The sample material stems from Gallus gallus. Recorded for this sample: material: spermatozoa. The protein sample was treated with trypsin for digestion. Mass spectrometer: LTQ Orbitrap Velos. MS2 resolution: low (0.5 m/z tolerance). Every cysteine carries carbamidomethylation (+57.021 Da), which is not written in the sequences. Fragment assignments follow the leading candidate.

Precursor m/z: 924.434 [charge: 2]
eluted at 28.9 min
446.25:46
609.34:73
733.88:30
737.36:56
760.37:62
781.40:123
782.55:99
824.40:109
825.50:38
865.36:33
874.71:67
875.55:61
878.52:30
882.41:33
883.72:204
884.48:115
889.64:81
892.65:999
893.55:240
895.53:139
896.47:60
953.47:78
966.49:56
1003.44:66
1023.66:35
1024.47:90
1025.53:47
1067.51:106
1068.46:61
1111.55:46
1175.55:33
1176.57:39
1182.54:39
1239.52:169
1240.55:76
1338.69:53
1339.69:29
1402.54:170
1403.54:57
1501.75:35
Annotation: 737.36: y7, 824.40: y8 +S, 895.53: y9 +A, 966.49: y10 +A, 1067.51: y11 +T, 1182.54: y12 +D, 1239.52: y13 +G, 1402.54: y14 +Y, 1501.75: y15 +V, 446.25: b4, 609.34: b5 +Y, 781.40: b7 +GD, 882.41: b8 +T, 953.47: b9 +A, 1024.47: b10 +A, 1111.55: b11 +S, 878.52: y9-NH3, 865.36: b8-NH3, 825.50: y8 M+1, 896.47: y9 M+1, 1025.53: b10 M+1, 1068.46: y11 M+1, 1240.55: y13 M+1, 1403.54: y14 M+1
Proposed sequence: KFAVYGDTAASGNNM[+15.9949]TGK 99%
Chemical formula: C78H122N22O28S
Calculated monoisotopic mass: 1846.8520 Da
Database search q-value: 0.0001
Protein match: Tubulin polymerization promoting protein family member 2 (TPPP2, A0A8V0YA00)
Taxon: Gallus gallus